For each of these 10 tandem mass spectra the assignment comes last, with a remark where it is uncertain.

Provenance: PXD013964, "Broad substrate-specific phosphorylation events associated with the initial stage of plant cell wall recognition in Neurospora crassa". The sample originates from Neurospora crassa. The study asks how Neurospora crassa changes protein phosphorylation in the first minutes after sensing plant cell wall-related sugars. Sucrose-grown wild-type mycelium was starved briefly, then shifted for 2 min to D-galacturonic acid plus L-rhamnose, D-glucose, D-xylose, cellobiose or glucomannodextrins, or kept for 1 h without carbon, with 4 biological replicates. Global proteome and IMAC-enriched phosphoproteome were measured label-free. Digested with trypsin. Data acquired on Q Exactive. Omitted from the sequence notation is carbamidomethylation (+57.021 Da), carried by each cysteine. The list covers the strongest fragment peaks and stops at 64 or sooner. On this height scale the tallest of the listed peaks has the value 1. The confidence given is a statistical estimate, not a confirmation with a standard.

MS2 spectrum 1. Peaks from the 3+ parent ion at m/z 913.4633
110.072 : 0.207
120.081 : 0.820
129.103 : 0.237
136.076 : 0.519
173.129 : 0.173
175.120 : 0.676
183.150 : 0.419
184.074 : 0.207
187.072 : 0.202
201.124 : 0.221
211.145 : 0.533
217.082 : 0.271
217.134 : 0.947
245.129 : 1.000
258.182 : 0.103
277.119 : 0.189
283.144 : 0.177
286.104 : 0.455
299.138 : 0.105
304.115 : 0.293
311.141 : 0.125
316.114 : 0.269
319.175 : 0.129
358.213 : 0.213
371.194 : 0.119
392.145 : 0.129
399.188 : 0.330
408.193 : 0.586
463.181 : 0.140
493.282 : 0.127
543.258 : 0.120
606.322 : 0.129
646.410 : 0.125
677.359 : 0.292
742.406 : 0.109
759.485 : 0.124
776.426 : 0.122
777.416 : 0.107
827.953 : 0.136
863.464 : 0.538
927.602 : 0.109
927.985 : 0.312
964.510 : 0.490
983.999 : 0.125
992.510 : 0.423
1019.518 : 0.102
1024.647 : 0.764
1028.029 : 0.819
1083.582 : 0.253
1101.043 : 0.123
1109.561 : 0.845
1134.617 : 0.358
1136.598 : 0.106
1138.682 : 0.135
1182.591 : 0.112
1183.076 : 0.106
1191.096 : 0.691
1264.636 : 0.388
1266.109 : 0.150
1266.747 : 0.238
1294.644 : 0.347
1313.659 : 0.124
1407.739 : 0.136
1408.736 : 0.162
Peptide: IPFYYAEEATNSIRPMLGPLYHR
Assignment confidence: high
Also possible: none
Assigned peaks: 110.07 (immonium H), 120.08 (immonium F), 136.08 (immonium Y), 173.13 (int(SI-CO)), 175.12 (y(1)), 183.15 (a(2)), 201.12 (int(SI)), 211.15 (b(2)), 217.13 (int(PF-CO)), 245.13 (int(PF)), 283.14 (int(FY-CO)), 311.14 (int(FY)), 358.21 (b(3)), 408.19 (int(PFY)), 742.41 (y(6)), 777.42 (y(13) 2+), 827.95 (y(14) 2+), 863.46 (y(15) 2+), 927.99 (y(16) 2+), 984.00 (y(17)-NH3 2+), 992.51 (y(17) 2+), 1019.52 (y(18)-NH3 2+), 1028.03 (y(18) 2+), 1083.58 (y(9)), 1101.04 (y(19)-NH3 2+), 1109.56 (y(19) 2+), 1182.59 (y(20)-NH3 2+), 1191.10 (y(20) 2+), 1264.64 (y(21) 2+)

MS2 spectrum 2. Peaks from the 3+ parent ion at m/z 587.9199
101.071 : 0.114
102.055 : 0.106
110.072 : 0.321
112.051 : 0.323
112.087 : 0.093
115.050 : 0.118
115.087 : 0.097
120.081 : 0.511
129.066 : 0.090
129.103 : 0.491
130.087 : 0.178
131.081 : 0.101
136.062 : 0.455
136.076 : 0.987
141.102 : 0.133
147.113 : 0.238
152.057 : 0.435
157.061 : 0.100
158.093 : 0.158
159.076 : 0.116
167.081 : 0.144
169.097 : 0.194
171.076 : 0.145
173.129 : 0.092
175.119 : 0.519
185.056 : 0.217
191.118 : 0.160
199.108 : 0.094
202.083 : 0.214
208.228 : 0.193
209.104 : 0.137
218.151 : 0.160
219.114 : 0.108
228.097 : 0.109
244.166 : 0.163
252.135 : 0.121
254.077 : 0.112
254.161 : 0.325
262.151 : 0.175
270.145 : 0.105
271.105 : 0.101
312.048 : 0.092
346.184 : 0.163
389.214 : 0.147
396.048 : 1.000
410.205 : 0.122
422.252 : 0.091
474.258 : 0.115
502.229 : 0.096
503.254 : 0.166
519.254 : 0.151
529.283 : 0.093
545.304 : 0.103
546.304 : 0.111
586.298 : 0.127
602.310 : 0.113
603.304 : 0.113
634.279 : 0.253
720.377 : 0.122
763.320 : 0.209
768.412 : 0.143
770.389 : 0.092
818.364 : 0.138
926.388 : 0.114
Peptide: RPS(ph)VSAGTYEDQESR
Assignment confidence: low
Also possible: RPSVS(ph)AGTYEDQESR (very low); RPSVSAGT(ph)YEDQESR (very low)
Assigned peaks (best match): 101.07 (immonium Q), 102.06 (immonium E), 112.09 (immonium R-NH3), 136.08 (immonium Y), 158.09 (y(1)-NH3), 175.12 (y(1)), 254.16 (b(2)), 262.15 (y(2)), 422.25 (b(4)-H3PO4), 502.23 (y(4)-NH3), 519.25 (y(4)), 634.28 (y(5)), 763.32 (y(6)), 926.39 (y(7))

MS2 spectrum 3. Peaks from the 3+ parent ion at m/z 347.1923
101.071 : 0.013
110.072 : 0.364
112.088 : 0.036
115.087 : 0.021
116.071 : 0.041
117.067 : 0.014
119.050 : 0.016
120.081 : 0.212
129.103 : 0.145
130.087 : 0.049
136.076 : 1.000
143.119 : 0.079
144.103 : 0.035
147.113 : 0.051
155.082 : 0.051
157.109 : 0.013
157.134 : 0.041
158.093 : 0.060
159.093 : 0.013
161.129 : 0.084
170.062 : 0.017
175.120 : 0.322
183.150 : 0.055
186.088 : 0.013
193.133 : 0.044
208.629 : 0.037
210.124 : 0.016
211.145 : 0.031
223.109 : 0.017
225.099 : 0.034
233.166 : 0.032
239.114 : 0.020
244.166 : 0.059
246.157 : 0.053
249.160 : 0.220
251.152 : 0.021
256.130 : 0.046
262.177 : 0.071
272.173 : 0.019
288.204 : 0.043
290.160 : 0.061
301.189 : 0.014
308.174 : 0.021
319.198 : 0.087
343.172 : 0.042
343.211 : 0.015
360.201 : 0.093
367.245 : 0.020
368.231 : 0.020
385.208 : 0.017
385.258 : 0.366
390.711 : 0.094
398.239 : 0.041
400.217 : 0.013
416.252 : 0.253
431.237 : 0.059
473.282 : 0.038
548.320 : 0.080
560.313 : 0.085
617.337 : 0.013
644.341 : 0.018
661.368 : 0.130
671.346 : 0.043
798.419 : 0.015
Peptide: AGIHTSLNAR
Assignment confidence: high
Also possible: none
Assigned peaks: 101.07 (a(2)), 110.07 (immonium H), 112.09 (immonium R-NH3), 157.11 (y(1)-H2O), 158.09 (y(1)-NH3), 175.12 (y(1)), 246.16 (y(2)), 308.17 (int(GIH)), 343.17 (y(3)-NH3), 360.20 (y(3)), 390.71 (y(7)-H2O 2+), 473.28 (y(4)), 560.31 (y(5)), 644.34 (y(6)-NH3), 661.37 (y(6)), 798.42 (y(7))

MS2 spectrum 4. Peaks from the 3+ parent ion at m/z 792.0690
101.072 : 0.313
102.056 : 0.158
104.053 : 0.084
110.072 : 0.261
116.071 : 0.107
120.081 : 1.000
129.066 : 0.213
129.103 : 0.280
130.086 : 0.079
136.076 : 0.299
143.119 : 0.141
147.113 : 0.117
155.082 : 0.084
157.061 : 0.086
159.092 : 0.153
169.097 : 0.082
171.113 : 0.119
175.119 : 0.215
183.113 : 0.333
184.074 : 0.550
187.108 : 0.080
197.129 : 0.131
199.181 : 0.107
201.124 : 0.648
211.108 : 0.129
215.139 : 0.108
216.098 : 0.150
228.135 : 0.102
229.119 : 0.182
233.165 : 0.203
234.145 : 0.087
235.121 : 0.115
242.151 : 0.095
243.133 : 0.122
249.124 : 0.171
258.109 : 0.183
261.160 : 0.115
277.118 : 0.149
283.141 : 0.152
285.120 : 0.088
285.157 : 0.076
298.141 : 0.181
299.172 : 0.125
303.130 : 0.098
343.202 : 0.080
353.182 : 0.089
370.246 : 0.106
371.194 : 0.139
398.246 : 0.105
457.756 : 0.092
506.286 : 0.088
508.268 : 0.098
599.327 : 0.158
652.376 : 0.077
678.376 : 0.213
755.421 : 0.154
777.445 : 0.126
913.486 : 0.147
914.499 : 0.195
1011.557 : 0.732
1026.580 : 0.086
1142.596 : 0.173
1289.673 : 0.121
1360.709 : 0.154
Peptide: EVSSQLGAEIAFMPHVAVWFR
Assignment confidence: high
Also possible: none
Assigned peaks: 101.07 (immonium Q), 102.06 (a(1)), 104.05 (immonium M), 110.07 (immonium H), 120.08 (immonium F), 129.07 (int(GA)), 143.12 (int(LG-CO)), 159.09 (immonium W), 169.10 (int(VS-H2O)), 171.11 (int(LG)), 175.12 (y(1)), 187.11 (int(VS)), 201.12 (a(2)), 211.11 (b(2)-H2O), 215.14 (int(EI-CO)), 216.10 (int(SQ)), 229.12 (b(2)), 235.12 (int(PH)), 242.15 (int(QL)), 243.13 (int(EI)), 258.11 (int(GAE)), 285.12 (int(SSQ-H2O)), 298.14 (b(3)-H2O), 299.17 (int(QLG)), 303.13 (int(SSQ)), 371.19 (int(LGAE)), 457.76 (y(7) 2+), 506.29 (y(8) 2+), 508.27 (y(3)), 678.38 (y(5)), 777.45 (y(6)), 913.49 (y(16)-H2O 2+), 914.50 (y(7)), 1011.56 (y(8)), 1142.60 (y(9)), 1289.67 (y(10)), 1360.71 (y(11))

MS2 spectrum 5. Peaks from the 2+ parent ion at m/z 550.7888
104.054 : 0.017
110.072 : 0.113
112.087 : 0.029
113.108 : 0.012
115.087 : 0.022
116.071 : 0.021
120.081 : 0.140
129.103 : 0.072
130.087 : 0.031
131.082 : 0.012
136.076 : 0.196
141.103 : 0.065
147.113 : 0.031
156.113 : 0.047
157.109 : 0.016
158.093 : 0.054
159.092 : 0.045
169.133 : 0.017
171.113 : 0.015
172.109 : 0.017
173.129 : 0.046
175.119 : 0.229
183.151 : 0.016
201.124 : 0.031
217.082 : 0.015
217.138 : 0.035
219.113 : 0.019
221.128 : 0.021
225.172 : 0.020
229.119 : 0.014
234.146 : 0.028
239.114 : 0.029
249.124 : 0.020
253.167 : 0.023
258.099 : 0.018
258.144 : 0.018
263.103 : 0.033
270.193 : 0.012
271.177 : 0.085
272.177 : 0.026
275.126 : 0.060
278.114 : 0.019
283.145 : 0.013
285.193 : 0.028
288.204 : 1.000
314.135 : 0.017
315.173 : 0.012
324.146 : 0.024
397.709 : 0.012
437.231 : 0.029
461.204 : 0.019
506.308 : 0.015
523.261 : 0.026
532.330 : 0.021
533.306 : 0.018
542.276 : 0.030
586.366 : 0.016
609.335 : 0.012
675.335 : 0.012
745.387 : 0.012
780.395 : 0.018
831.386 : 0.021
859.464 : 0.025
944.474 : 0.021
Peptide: RLYVFSCR
Assignment confidence: high
Also possible: none
Assigned peaks: 112.09 (immonium R-NH3), 120.08 (immonium F), 136.08 (immonium Y), 157.11 (y(1)-H2O), 158.09 (y(1)-NH3), 175.12 (y(1)), 253.17 (b(2)-NH3), 270.19 (b(2)), 532.33 (b(4)), 542.28 (parent-NH3 2+), 831.39 (y(6)), 944.47 (y(7))

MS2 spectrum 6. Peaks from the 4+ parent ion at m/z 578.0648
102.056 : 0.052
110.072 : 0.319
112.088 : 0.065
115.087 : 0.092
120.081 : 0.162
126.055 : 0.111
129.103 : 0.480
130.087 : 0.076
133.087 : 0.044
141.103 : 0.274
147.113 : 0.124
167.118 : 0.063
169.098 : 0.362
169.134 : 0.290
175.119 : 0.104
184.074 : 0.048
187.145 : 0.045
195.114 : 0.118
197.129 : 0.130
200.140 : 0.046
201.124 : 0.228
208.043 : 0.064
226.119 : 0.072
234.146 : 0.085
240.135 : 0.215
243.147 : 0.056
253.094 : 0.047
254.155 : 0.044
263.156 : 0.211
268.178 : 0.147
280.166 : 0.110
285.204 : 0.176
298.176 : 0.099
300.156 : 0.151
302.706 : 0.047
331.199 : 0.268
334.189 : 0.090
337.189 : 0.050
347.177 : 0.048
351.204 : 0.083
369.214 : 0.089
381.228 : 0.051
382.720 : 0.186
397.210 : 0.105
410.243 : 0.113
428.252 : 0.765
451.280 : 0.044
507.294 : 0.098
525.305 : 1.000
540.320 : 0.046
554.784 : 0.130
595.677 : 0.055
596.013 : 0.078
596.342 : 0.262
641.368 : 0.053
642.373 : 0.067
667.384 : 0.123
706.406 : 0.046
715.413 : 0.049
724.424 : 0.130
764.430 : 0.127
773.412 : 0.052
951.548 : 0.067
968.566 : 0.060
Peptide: KRPSTAT(ph)LNKPVTAPAAPPPSK
Assignment confidence: low
Also possible: KRPS(ph)TATLNKPVTAPAAPPPSK (very low); KRPST(ph)ATLNKPVTAPAAPPPSK (very low)
Assigned peaks (best match): 112.09 (immonium R-NH3), 129.10 (y(1)-H2O), 130.09 (y(1)-NH3), 141.10 (int(AP-CO)), 147.11 (y(1)), 167.12 (int(PP-CO)), 169.10 (int(AP)), 169.13 (int(PV-CO)), 195.11 (int(PP)), 197.13 (int(PV)), 201.12 (int(VT)), 234.15 (y(2)), 240.14 (int(APA)), 243.15 (int(NK)), 263.16 (y(5) 2+), 268.18 (b(2)-NH3), 280.17 (int(PVT-H2O)), 285.20 (b(2)), 298.18 (int(PVT)), 331.20 (y(3)), 334.19 (y(7) 2+), 337.19 (int(PAAP)), 369.21 (int(PVTA)), 382.72 (y(8) 2+), 410.24 (y(4)-H2O), 428.25 (y(4)), 451.28 (b(4)-H2O), 507.29 (y(5)-H2O), 525.31 (y(5)), 540.32 (b(10)-H3PO4 2+), 596.34 (y(6)), 641.37 (b(6)), 667.38 (y(7)), 764.43 (y(8)), 773.41 (b(14) 2+), 951.55 (b(9)-H3PO4)

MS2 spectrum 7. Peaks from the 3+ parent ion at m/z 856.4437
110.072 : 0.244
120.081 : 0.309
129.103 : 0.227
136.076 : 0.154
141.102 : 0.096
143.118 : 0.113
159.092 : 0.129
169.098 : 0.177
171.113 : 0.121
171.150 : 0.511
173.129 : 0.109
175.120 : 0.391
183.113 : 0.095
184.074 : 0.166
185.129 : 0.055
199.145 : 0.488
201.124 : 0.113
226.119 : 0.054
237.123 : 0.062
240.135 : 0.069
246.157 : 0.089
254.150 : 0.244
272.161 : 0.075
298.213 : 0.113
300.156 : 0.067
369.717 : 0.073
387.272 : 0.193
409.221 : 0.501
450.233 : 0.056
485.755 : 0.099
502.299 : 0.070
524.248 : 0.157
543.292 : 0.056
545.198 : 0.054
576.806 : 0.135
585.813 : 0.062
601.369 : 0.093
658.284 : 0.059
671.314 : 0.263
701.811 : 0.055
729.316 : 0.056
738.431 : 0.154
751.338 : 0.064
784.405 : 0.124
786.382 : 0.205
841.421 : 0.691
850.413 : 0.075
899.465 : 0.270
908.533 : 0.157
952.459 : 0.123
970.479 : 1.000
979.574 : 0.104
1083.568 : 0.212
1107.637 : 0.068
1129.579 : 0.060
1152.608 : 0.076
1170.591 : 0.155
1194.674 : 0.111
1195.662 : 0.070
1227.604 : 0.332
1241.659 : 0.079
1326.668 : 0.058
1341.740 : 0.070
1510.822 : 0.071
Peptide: KIWDQDIAISAVGSIEGLFDYAR
Assignment confidence: high
Also possible: none
Assigned peaks: 120.08 (immonium F), 136.08 (immonium Y), 143.12 (int(AV-CO)), 159.09 (immonium W), 171.11 (int(AV)), 173.13 (int(IS-CO)), 175.12 (y(1)), 183.11 (int(IS-H2O)), 185.13 (int(IA)), 201.12 (int(IS)), 246.16 (y(2)), 254.15 (int(AIS-H2O)), 272.16 (int(AIS)), 298.21 (int(IAI)), 300.16 (int(DIA)), 409.22 (y(3)), 450.23 (b(7) 2+), 485.76 (b(8) 2+), 524.25 (y(4)), 543.29 (b(4)), 545.20 (int(WDQD)), 576.81 (b(10)-H2O 2+), 585.81 (b(10) 2+), 671.31 (y(5)), 784.41 (y(6)), 786.38 (b(6)), 841.42 (y(7)), 899.47 (b(7)), 952.46 (y(8)-H2O), 970.48 (y(8)), 1152.61 (b(10)-H2O), 1170.59 (y(10)), 1227.60 (y(11)), 1241.66 (b(11)), 1326.67 (y(12))

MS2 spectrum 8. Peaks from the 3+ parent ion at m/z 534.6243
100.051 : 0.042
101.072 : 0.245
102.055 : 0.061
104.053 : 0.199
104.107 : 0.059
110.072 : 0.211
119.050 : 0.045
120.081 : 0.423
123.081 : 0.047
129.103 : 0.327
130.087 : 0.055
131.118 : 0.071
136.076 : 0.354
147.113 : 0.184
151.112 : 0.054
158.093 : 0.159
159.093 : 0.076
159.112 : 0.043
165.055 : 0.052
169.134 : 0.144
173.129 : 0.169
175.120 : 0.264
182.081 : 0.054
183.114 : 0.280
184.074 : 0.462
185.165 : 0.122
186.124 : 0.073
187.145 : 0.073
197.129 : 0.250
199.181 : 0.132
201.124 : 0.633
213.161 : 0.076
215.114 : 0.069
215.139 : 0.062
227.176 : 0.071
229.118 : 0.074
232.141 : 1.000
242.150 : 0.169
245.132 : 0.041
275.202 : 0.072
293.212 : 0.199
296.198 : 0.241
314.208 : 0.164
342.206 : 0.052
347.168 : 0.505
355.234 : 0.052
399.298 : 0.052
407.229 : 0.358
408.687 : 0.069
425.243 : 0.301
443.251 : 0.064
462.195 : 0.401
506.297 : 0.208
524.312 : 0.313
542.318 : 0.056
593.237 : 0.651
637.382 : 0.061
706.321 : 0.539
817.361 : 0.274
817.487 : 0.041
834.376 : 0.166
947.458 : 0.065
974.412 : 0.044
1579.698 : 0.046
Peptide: EVLTVLLQLMDDGR
Assignment confidence: high
Also possible: none
Assigned peaks: 101.07 (immonium Q), 102.06 (a(1)), 104.05 (immonium M), 158.09 (y(1)-NH3), 175.12 (y(1)), 185.17 (int(VL-CO)), 187.15 (int(LT-CO)), 197.13 (int(LT-H2O)), 199.18 (int(LL-CO)), 201.12 (a(2)), 213.16 (int(VL)), 215.11 (y(2)-NH3), 215.14 (int(LT)), 227.18 (int(LL)), 229.12 (b(2)), 232.14 (y(2)), 242.15 (int(LQ)), 245.13 (int(LM)), 314.21 (a(3)), 342.21 (b(3)), 347.17 (y(3)), 355.23 (int(LLQ)), 408.69 (y(7)-H2O 2+), 425.24 (b(4)-H2O), 443.25 (b(4)), 462.20 (y(4)), 524.31 (b(5)-H2O), 542.32 (b(5)), 593.24 (y(5)), 706.32 (y(6)), 817.36 (y(7)-NH3), 834.38 (y(7)), 947.46 (y(8))

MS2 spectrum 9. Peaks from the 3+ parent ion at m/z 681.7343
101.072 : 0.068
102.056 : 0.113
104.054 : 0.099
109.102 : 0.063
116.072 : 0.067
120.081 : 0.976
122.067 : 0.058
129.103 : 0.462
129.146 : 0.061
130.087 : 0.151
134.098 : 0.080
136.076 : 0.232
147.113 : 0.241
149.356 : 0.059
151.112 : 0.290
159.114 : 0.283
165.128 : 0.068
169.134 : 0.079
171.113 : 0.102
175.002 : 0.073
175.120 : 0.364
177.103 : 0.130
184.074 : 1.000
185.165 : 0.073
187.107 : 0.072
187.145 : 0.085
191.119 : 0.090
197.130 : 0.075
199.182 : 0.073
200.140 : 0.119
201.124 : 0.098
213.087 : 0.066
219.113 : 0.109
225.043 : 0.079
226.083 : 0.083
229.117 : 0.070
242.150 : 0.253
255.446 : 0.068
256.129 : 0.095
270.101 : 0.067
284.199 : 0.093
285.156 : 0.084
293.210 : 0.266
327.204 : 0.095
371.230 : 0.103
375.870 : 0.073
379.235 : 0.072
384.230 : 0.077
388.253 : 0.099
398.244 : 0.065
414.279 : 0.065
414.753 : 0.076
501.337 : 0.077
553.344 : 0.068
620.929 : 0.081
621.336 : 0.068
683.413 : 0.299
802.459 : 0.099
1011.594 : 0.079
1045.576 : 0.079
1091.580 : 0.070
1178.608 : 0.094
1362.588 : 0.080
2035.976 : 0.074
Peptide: FALGLLAAAAVATASDVIQLK
Assignment confidence: fairly high
Also possible: none
Assigned peaks: 120.08 (immonium F), 129.10 (y(1)-H2O), 130.09 (y(1)-NH3), 147.11 (y(1)), 191.12 (a(2)), 219.11 (b(2)), 242.15 (int(ALG)), 285.16 (int(AAAA)), 371.23 (y(3)-NH3), 388.25 (y(3)), 501.34 (y(4)), 802.46 (y(7)), 1045.58 (y(10))

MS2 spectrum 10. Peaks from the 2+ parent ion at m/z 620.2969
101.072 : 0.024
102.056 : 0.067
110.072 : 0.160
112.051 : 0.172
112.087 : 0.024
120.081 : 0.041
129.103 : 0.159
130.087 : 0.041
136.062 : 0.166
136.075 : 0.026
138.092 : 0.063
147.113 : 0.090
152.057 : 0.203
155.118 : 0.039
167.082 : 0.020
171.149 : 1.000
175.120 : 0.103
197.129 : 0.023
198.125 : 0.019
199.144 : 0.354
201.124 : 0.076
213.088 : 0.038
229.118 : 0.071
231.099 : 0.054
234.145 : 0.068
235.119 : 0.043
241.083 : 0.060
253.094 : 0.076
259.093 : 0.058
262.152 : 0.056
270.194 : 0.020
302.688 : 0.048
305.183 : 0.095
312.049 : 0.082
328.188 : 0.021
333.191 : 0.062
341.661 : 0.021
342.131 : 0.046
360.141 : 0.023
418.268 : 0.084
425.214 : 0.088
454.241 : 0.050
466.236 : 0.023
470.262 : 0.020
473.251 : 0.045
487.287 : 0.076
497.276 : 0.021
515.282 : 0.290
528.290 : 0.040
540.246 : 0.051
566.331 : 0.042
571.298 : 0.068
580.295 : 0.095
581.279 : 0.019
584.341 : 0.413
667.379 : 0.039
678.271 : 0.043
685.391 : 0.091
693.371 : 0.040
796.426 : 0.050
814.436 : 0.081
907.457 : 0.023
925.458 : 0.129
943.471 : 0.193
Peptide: VVEETPS(ph)LGTK
Assignment confidence: fairly high
Also possible: none
Assigned peaks: 102.06 (immonium E), 129.10 (y(1)-H2O), 130.09 (y(1)-NH3), 147.11 (y(1)), 171.15 (a(2)), 199.14 (b(2)), 201.12 (int(VE-CO)), 213.09 (int(ET-H2O)), 229.12 (int(VE)), 231.10 (int(ET)), 241.08 (int(EE-H2O)), 259.09 (int(EE)), 305.18 (y(3)), 328.19 (b(3)), 341.66 (y(6) 2+), 342.13 (int(EET-H2O)), 360.14 (int(EET)), 418.27 (y(4)), 487.29 (y(5)-H3PO4), 584.34 (y(6)-H3PO4), 685.39 (y(7)-H3PO4), 814.44 (y(8)-H3PO4), 943.47 (y(9)-H3PO4)